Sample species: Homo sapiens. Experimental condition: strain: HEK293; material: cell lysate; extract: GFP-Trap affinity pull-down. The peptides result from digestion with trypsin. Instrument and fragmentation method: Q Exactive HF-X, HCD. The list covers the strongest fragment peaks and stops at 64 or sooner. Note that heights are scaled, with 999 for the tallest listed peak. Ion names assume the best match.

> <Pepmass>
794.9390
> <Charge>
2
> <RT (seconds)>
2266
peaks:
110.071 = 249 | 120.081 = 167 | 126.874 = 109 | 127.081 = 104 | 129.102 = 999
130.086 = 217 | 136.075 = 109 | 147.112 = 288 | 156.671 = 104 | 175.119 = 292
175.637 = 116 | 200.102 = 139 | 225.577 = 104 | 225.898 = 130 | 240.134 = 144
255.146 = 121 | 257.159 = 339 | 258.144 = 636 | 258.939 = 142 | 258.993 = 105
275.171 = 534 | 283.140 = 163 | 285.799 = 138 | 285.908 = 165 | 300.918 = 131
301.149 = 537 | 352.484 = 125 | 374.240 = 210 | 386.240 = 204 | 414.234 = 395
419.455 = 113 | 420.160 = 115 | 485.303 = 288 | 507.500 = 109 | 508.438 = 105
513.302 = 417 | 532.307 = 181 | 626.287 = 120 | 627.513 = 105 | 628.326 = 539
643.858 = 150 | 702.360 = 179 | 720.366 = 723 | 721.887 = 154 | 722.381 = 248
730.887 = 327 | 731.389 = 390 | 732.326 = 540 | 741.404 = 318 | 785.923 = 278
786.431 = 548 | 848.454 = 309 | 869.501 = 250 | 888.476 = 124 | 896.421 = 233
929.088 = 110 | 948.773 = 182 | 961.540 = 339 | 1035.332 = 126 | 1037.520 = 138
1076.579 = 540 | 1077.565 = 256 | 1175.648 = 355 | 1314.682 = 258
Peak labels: 129.102 (y1-H2O) | 130.086 (y1-NH3) | 147.112 (y1) | 257.159 (y2-H2O) | 258.144 (y2-NH3) | 275.171 (y2) | 283.140 (b3-H2O) | 301.149 (b3) | 374.240 (y3) | 386.240 (a4) | 414.234 (b4) | 485.303 (a5) | 513.302 (b5) | 532.307 (y5) | 628.326 (b6) | 702.360 (y7-H2O) | 720.366 (y7) | 721.887 (b14++) | 722.381 (y14-NH3++) | 730.887 (y14++) | 731.389 (y14++ M+1) | 741.404 (b7) | 785.923 (precursor-H2O++) | 786.431 (precursor-NH3++) | 848.454 (y8) | 869.501 (b8) | 961.540 (y9) | 1076.579 (y10) | 1175.648 (y11)
Candidate sequences:
  KGDIVDIKGMGTVQK - secure
Chemical formula: C68H121N19O22S
Theoretical neutral mass: 1587.8654 Da
Precursor error: -1.2 ppm
Backbone bonds with an ion: 11 of 14
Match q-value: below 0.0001
From protein: Large ribosomal subunit protein eL21 (RPL21, P46778)
Position in protein: 36-50
Protein's organism: Homo sapiens
Precursor neutral mass: 1587.863 Da
Order not shown by the fragments: G2-D3, G9-M10, G11-T12